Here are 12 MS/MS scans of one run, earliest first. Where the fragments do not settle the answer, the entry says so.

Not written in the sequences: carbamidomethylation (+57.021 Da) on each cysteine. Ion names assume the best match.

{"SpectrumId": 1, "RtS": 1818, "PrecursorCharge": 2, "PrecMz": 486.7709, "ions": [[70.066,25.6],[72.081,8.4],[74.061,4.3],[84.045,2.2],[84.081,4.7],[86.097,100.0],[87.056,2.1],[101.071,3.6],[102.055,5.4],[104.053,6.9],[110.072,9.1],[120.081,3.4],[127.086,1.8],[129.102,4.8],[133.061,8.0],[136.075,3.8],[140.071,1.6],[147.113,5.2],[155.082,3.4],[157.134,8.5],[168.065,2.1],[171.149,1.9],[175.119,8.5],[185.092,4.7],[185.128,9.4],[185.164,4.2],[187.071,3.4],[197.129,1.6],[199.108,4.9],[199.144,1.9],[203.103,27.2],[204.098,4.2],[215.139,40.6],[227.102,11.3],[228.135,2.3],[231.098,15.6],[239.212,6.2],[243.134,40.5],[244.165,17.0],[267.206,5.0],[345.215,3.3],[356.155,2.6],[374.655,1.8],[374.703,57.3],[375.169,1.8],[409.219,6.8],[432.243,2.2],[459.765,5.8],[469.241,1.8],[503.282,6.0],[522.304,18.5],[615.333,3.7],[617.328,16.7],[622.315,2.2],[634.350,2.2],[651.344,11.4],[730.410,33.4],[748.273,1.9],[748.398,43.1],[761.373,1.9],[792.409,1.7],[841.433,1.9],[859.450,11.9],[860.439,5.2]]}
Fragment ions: 147.113 -> y1 | 244.165 -> y2 | 345.215 -> y3 | 432.243 -> y4 | 503.282 -> y5 | 617.328 -> y6 | 730.410 -> y7 | 859.450 -> y8 | 243.134 -> b2 | 129.102 -> y1-H2O | 841.433 -> y8-H2O | 215.139 -> a2 | 199.108 -> internal-TP | 228.135 -> internal-IN | 70.066 -> imm(P) | 74.061 -> imm(T) | 84.045 -> imm(E-H2O) | 84.081 -> imm(K-NH3) | 86.097 -> imm(L/I) | 87.056 -> imm(N) | 102.055 -> imm(E)
Sequence: LEINASTPK (prob. 0.99)
Precursor error: -1.6 ppm; Explained intensity: 50%; Neutral mass: 971.527 Da

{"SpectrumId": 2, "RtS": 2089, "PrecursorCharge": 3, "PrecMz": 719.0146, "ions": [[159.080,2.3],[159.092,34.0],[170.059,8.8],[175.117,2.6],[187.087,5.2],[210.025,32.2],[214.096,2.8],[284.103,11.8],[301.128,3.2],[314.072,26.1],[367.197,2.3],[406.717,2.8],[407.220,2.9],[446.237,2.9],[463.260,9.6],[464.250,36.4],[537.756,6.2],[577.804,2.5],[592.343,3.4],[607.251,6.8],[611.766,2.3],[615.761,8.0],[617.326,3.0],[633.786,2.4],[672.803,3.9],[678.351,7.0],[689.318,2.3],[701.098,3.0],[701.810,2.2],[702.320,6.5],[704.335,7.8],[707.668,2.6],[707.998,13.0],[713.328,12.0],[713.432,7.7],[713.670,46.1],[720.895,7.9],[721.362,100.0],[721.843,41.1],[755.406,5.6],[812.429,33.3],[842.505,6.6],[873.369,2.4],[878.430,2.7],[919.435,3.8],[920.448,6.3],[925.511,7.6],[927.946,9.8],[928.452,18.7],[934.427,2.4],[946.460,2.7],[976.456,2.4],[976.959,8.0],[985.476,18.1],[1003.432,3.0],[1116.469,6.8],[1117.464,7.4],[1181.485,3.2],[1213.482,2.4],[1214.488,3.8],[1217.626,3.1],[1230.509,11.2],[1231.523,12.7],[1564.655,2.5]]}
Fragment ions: 367.197 -> y3 | 464.250 -> y4 | 592.343 -> y5 | 755.406 -> y6 | 812.429 -> y7 | 406.717 -> y7^2+ | 925.511 -> y8 | 463.260 -> y8^2+ | 927.946 -> y17^2+ | 301.128 -> b2 | 1116.469 -> b10 | 1230.509 -> b11 | 615.761 -> b11^2+ | 446.237 -> y4-H2O | 919.435 -> y17-NH3^2+ | 976.456 -> y18-NH3^2+ | 284.103 -> b2-NH3 | 1213.482 -> b11-NH3 | 607.251 -> b11-NH3^2+ | 713.328 -> parent-NH3^3+ | 159.092 -> imm(W) | 407.220 -> y7^2+ M+1 | 928.452 -> y17^2+ M+1 | 1117.464 -> b10 M+1 | 1231.523 -> b11 M+1
Sequence: WNTGREEEGGNLGYKPGYK (prob. 0.99)
Precursor error: +4.1 ppm; Explained intensity: 38%; Neutral mass: 2154.022 Da

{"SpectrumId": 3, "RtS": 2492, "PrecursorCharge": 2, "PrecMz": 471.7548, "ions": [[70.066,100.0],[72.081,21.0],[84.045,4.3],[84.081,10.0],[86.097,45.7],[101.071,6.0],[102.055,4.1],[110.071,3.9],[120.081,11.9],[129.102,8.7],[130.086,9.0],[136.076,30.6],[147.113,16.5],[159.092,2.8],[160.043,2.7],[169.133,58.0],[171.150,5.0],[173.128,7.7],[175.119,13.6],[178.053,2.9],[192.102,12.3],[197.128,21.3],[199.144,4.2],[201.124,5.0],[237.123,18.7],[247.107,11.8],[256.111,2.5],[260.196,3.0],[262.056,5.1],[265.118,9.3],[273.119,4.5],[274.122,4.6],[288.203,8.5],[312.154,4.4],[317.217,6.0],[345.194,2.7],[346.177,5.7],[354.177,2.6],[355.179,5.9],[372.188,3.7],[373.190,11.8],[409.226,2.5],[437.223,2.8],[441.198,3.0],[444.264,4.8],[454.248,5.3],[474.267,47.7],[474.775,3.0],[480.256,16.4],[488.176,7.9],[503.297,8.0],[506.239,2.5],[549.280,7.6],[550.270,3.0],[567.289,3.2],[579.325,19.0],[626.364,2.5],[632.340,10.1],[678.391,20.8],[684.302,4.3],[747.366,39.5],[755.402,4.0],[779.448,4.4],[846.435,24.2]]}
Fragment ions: 175.119 -> y1 | 480.256 -> y4 | 579.325 -> y5 | 678.391 -> y6 | 779.448 -> y7 | 265.118 -> b2 | 247.107 -> b2-H2O | 346.177 -> b3-H2O | 237.123 -> a2 | 72.081 -> imm(V) | 120.081 -> imm(F) | 136.076 -> imm(Y)
Sequence: YTVVFSAR (prob. 0.99)
Precursor error: -2.1 ppm; Explained intensity: 24%; Neutral mass: 941.495 Da

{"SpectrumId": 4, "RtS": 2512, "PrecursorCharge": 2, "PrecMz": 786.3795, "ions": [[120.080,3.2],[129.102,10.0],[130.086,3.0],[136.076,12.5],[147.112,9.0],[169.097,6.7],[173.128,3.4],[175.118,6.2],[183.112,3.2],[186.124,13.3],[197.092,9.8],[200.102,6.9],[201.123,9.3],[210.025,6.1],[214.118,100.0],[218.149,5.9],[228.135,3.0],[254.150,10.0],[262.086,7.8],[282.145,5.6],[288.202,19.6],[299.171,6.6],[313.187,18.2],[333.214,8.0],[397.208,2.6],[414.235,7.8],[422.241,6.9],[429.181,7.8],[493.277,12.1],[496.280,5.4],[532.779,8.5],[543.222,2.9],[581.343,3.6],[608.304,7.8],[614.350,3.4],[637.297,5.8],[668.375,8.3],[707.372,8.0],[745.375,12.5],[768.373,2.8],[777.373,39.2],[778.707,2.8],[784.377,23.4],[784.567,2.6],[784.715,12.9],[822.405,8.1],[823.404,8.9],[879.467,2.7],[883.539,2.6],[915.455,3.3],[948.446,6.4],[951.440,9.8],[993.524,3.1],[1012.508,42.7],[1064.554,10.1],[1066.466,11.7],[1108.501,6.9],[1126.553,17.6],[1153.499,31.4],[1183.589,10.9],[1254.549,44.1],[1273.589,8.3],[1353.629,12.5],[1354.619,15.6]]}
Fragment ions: 147.112 -> y1 | 333.214 -> y3 | 496.280 -> y4 | 915.455 -> y8 | 1012.508 -> y9 | 1126.553 -> y10 | 1273.589 -> y11 | 637.297 -> y11^2+ | 200.102 -> b2 | 299.171 -> b3 | 129.102 -> y1-H2O | 130.086 -> y1-NH3 | 282.145 -> b3-NH3 | 429.181 -> b4-NH3 | 543.222 -> b5-NH3 | 777.373 -> parent-H2O^2+ | 120.080 -> imm(F) | 136.076 -> imm(Y)
Sequence: QAVM(ox)NPGNTFYSVK (prob. 0.99)
Precursor error: -0.3 ppm; Explained intensity: 27%; Neutral mass: 1570.744 Da

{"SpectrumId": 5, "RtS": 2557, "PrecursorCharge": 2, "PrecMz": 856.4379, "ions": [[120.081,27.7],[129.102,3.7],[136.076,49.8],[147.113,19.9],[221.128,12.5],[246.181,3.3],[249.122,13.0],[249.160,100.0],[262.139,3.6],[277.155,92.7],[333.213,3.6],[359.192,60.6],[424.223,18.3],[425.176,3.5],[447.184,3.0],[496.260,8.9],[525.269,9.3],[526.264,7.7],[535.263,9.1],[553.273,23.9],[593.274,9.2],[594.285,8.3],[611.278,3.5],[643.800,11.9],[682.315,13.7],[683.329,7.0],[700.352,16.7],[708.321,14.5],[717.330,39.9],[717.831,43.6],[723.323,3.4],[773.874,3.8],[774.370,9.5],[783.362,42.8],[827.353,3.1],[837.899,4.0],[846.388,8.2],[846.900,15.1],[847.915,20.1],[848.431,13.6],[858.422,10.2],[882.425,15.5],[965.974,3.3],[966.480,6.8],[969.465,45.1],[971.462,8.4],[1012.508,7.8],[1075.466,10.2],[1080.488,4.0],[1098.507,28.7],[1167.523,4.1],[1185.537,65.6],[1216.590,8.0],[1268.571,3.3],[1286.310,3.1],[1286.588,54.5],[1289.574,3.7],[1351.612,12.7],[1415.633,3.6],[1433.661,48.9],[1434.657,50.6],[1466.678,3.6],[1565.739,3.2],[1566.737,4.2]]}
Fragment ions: 147.113 -> y1 | 246.181 -> y2 | 333.213 -> y3 | 858.422 -> y7 | 1012.508 -> y9 | 700.352 -> b6 | 535.263 -> b10^2+ | 1216.590 -> b11 | 1466.678 -> b13 | 1565.739 -> b14 | 129.102 -> y1-H2O | 683.329 -> b6-NH3 | 526.264 -> b10-H2O^2+ | 774.370 -> b14-H2O^2+ | 847.915 -> parent-NH3^2+ | 120.081 -> imm(F) | 136.076 -> imm(Y) | 1566.737 -> b14 M+1
Sequence: RQAVMNPGNTFYSVK (prob. 0.90)
Precursor error: +5.9 ppm; Explained intensity: 18%; Neutral mass: 1710.861 Da
Another precursor seems to contribute: YLFTSESVTEGHPDK, charge 2, m/z 855.40; its peaks: 262.139 -> y2 | 277.155 -> b2 | 359.192 -> y3 | 424.223 -> b3 | 525.269 -> b4 | 553.273 -> y5 | 682.315 -> y6 | 783.362 -> y7 | 882.425 -> y8 | 969.465 -> y9 | 1098.507 -> y10 | 1185.537 -> y11 | 1286.588 -> y12 | 1351.612 -> b12

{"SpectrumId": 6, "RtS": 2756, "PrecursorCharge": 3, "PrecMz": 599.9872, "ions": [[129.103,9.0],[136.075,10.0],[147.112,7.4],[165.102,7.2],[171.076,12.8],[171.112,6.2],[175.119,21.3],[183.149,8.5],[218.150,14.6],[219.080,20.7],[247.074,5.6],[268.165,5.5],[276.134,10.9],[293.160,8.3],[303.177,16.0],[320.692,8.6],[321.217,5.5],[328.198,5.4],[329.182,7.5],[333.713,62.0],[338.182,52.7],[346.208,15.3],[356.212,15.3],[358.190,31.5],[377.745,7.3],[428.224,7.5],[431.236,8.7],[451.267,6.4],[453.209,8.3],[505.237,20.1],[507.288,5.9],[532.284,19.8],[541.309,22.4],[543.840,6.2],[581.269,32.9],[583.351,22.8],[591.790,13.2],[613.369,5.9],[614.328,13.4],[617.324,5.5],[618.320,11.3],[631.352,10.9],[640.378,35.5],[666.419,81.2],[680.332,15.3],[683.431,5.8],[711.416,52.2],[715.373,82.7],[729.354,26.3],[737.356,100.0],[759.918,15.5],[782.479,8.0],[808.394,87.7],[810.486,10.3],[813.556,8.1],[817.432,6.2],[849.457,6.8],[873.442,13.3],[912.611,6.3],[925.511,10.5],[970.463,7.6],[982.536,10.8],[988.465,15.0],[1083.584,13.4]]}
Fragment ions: 175.119 -> y1 | 303.177 -> y3 | 505.237 -> y5 | 618.320 -> y6 | 715.373 -> y7 | 358.190 -> y7^2+ | 873.442 -> y9 | 988.465 -> y10 | 428.224 -> b4 | 541.309 -> b5 | 640.378 -> b6 | 320.692 -> b6^2+ | 711.416 -> b7 | 356.212 -> b7^2+ | 810.486 -> b8 | 925.511 -> b9 | 982.536 -> b10 | 1083.584 -> b11 | 970.463 -> y10-H2O
Sequence: RGDVIVAVDGTPISDGAR (prob. 0.99)
Precursor error: +0.9 ppm; Explained intensity: 33%; Neutral mass: 1796.940 Da

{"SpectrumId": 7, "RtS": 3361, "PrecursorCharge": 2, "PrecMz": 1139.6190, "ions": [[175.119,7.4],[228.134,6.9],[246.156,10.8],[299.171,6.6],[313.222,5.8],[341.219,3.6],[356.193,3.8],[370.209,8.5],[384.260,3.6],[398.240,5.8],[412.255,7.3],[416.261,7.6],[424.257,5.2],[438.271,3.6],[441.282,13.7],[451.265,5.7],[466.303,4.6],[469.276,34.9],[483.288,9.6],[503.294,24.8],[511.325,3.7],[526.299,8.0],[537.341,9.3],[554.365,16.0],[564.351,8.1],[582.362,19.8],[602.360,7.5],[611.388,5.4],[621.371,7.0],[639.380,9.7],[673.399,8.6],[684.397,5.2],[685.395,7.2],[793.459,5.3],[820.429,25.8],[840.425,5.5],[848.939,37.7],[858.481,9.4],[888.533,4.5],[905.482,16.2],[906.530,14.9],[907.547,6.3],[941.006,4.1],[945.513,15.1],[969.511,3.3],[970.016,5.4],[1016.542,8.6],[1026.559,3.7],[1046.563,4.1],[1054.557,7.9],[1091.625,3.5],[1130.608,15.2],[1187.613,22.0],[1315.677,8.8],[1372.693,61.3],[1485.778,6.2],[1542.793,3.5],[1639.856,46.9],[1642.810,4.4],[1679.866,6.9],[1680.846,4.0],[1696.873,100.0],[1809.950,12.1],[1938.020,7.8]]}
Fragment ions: 175.119 -> y1 | 451.265 -> y3 | 1187.613 -> y9 | 1639.856 -> y13 | 820.429 -> y13^2+ | 1696.873 -> y14 | 848.939 -> y14^2+ | 1809.950 -> y15 | 905.482 -> y15^2+ | 1938.020 -> y16 | 969.511 -> y16^2+ | 341.219 -> b3 | 469.276 -> b4 | 582.362 -> b5 | 639.380 -> b6 | 1091.625 -> b10 | 840.425 -> y14-NH3^2+ | 564.351 -> b5-H2O | 621.371 -> b6-H2O | 313.222 -> a3 | 441.282 -> a4 | 554.365 -> a5 | 611.388 -> a6 | 1130.608 -> parent-H2O^2+ | 228.134 -> internal-QV | 299.171 -> internal-QLG | 356.193 -> internal-QVQ | 398.240 -> internal-VQLG | 970.016 -> y16^2+ M+1
Sequence: IQVQLGNQIPHHFFPAIYR (prob. 0.70)
Neutral mass: 2277.223 Da

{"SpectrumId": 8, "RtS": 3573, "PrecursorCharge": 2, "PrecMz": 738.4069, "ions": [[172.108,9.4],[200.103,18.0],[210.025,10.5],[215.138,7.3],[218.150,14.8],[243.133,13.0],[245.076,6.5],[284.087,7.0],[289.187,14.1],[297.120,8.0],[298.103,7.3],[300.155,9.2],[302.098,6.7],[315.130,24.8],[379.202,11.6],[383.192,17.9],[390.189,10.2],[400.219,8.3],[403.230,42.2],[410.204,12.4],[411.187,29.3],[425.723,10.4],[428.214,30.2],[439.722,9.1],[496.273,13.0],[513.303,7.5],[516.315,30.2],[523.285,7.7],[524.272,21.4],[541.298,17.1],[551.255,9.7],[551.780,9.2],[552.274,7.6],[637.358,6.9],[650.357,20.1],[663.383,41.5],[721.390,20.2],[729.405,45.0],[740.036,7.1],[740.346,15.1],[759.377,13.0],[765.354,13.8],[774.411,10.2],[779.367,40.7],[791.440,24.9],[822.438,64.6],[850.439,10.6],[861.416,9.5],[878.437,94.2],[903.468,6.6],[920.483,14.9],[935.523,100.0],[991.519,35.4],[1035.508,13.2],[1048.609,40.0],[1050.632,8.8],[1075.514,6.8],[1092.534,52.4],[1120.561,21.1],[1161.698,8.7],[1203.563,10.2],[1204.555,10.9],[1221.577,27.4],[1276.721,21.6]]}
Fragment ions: 379.202 -> y3 | 650.357 -> y6 | 721.390 -> y7 | 822.438 -> y8 | 935.523 -> y9 | 1048.609 -> y10 | 1161.698 -> y11 | 1276.721 -> y12 | 200.103 -> b2 | 315.130 -> b3 | 428.214 -> b4 | 541.298 -> b5 | 297.120 -> b3-H2O | 298.103 -> b3-NH3 | 410.204 -> b4-H2O | 411.187 -> b4-NH3 | 523.285 -> b5-H2O | 524.272 -> b5-NH3 | 637.358 -> b6-NH3 | 172.108 -> a2 | 400.219 -> a4 | 513.303 -> a5 | 729.405 -> parent-H2O^2+ | 215.138 -> internal-IT | 300.155 -> internal-ADL
Sequence: QADLIITAGTITMK (prob. 0.99)
Precursor error: -4.9 ppm; Explained intensity: 44%; Neutral mass: 1474.799 Da

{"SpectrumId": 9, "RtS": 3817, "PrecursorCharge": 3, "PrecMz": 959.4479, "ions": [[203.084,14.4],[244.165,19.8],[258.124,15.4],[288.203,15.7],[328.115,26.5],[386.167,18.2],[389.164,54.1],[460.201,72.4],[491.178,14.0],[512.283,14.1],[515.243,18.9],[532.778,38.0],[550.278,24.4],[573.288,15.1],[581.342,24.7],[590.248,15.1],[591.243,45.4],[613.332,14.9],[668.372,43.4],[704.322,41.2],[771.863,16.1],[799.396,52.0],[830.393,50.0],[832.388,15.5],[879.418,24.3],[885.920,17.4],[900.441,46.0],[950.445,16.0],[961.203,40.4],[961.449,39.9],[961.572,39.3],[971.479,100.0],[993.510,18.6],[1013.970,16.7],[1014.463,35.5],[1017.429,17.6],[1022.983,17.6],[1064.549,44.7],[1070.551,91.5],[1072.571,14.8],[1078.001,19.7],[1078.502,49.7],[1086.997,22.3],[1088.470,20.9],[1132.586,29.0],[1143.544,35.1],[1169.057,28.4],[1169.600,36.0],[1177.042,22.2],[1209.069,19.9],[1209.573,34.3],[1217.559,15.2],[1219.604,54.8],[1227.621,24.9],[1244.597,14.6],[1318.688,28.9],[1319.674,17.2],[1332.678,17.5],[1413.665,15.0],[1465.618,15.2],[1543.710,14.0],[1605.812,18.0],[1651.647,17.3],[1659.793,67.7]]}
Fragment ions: 512.283 -> y4 | 613.332 -> y5 | 799.396 -> y7 | 900.441 -> y8 | 971.479 -> y9 | 1070.551 -> y10 | 1169.600 -> y11 | 1332.678 -> y12 | 1659.793 -> y15 | 830.393 -> y15^2+ | 1022.983 -> y18^2+ | 1086.997 -> y19^2+ | 1143.544 -> y20^2+ | 1209.069 -> y21^2+ | 1244.597 -> y22^2+ | 203.084 -> b2 | 389.164 -> b3 | 460.201 -> b4 | 591.243 -> b5 | 704.322 -> b6 | 832.388 -> b7 | 1217.559 -> b10 | 885.920 -> y16-NH3^2+ | 950.445 -> y17-NH3^2+ | 1013.970 -> y18-H2O^2+ | 1014.463 -> y18-NH3^2+ | 1078.001 -> y19-H2O^2+ | 1078.502 -> y19-NH3^2+ | 258.124 -> internal-WA | 328.115 -> internal-PDD | 386.167 -> internal-QQE | 491.178 -> internal-PDDY | 590.248 -> internal-PDDYV | 1209.573 -> y21^2+ M+1
Sequence: AMWAMLQQEQPDDYVVATGETHEVK (prob. 0.99)
Precursor error: +2.2 ppm; Explained intensity: 60%; Neutral mass: 2875.322 Da

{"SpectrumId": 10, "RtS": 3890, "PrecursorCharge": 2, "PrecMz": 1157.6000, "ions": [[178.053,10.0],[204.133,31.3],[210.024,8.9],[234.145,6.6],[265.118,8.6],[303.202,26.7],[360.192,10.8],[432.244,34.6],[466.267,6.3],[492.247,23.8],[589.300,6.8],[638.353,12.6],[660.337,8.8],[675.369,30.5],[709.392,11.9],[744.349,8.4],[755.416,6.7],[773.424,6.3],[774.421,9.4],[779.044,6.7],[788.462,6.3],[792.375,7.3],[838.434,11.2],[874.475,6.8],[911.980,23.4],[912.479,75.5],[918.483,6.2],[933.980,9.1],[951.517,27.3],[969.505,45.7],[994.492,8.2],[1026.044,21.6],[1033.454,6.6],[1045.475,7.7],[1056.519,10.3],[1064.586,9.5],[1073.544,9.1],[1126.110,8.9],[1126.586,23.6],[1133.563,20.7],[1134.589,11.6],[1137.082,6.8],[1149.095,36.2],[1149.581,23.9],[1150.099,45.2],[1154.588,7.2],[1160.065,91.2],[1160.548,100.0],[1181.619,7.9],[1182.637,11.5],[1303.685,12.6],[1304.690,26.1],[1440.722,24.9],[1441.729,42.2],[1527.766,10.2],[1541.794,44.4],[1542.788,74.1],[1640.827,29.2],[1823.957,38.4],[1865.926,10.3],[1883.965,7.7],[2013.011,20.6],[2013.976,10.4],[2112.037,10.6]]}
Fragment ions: 204.133 -> y2 | 303.202 -> y3 | 432.244 -> y4 | 675.369 -> y7 | 788.462 -> y8 | 1133.563 -> y11 | 1303.685 -> y13 | 1440.722 -> y14 | 1541.794 -> y15 | 911.980 -> y18^2+ | 265.118 -> b2 | 492.247 -> b4 | 589.300 -> b5 | 660.337 -> b6 | 773.424 -> b7 | 874.475 -> b8 | 1181.619 -> b11 | 360.192 -> b3-H2O | 755.416 -> b7-H2O | 994.492 -> b9-NH3 | 1865.926 -> b18-NH3 | 1149.095 -> parent-NH3^2+ | 1441.729 -> y14 M+1 | 1542.788 -> y15 M+1
Sequence: YTINPAITHGISEEIGSVEVGK (prob. 0.99)
Precursor error: +0.1 ppm; Explained intensity: 39%; Neutral mass: 2313.185 Da

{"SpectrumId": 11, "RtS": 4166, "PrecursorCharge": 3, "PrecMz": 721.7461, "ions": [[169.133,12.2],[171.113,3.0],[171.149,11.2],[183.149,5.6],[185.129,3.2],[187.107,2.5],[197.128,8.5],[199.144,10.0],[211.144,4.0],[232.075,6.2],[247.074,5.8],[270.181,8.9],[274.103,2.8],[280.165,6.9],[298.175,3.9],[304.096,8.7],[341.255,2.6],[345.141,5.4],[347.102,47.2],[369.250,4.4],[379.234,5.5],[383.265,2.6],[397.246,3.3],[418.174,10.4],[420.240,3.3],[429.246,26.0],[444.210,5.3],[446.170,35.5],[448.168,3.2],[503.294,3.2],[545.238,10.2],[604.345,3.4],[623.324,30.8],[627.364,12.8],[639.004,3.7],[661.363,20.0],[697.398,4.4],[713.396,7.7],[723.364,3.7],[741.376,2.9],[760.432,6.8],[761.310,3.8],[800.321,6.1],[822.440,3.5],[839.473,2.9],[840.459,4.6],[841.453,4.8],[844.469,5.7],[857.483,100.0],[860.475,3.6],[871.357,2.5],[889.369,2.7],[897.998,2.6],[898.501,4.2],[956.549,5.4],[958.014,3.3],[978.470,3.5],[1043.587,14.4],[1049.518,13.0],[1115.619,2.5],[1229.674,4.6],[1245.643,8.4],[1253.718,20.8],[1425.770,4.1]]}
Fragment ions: 697.398 -> y7 | 844.469 -> y8 | 1115.619 -> y11 | 1229.674 -> y12 | 713.396 -> y14^2+ | 841.453 -> y17^2+ | 897.998 -> y18^2+ | 199.144 -> b2 | 270.181 -> b3 | 369.250 -> b4 | 171.149 -> a2 | 341.255 -> a4 | 898.501 -> y18^2+ M+1
Sequence: VVAVLAANPVNSAIFGVSGLHK (prob. 0.90)
Precursor error: -2.2 ppm; Explained intensity: 12%; Neutral mass: 2162.216 Da

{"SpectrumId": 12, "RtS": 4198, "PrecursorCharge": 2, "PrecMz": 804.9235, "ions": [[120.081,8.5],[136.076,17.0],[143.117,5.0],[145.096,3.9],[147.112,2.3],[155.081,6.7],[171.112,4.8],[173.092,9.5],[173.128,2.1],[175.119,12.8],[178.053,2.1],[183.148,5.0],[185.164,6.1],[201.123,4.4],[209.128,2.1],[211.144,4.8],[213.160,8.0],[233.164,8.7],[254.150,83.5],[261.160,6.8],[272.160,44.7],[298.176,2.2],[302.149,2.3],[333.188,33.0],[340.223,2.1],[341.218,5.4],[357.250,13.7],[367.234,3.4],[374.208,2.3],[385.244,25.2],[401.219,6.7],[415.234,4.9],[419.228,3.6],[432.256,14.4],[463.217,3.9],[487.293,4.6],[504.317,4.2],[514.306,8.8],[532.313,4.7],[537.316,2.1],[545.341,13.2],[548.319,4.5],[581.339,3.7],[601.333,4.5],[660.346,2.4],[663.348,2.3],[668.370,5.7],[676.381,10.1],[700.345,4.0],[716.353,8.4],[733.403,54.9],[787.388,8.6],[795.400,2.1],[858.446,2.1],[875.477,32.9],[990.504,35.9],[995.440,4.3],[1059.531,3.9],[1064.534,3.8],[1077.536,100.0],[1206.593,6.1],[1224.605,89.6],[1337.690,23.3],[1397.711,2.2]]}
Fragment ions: 175.119 -> y1 | 333.188 -> y3 | 432.256 -> y4 | 545.341 -> y5 | 676.381 -> y6 | 733.403 -> y7 | 875.477 -> y9 | 990.504 -> y10 | 1077.536 -> y11 | 1224.605 -> y12 | 1337.690 -> y13 | 173.092 -> b2 | 272.160 -> b3 | 385.244 -> b4 | 532.313 -> b5 | 415.234 -> y4-NH3 | 1059.531 -> y11-H2O | 1206.593 -> y12-H2O | 660.346 -> y13-H2O^2+ | 155.081 -> b2-H2O | 254.150 -> b3-H2O | 367.234 -> b4-H2O | 514.306 -> b5-H2O | 601.333 -> b6-H2O | 145.096 -> a2 | 357.250 -> a4 | 504.317 -> a5 | 173.128 -> internal-TV-CO | 185.164 -> internal-VL-CO | 201.123 -> internal-TV | 213.160 -> internal-VL | 233.164 -> internal-LF-CO | 261.160 -> internal-LF | 401.219 -> internal-GMLV | 463.217 -> internal-LFSD | 120.081 -> imm(F)
Sequence: ATVLFSDAAGMLVGTR (prob. 0.99)
Precursor error: -1.0 ppm; Explained intensity: 86%; Neutral mass: 1607.832 Da

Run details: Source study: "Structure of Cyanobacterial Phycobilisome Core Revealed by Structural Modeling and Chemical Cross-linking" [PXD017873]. In terms of species, the sample is from Synechocystis sp. PCC 6803 substr. GT-S. The study aims to model the structure of the cyanobacterial phycobilisome core and its coupling to the photosystems. Isolated phycobilisome core preparations were cross-linked with an isotope-coded cross-linker, and the cross-links were identified by mass spectrometry. The cross-link restraints were combined with homology modeling. The sample: treatment: BS3 chemical cross-linking. Digest: trypsin. Note that the instrument was Q Exactive HF.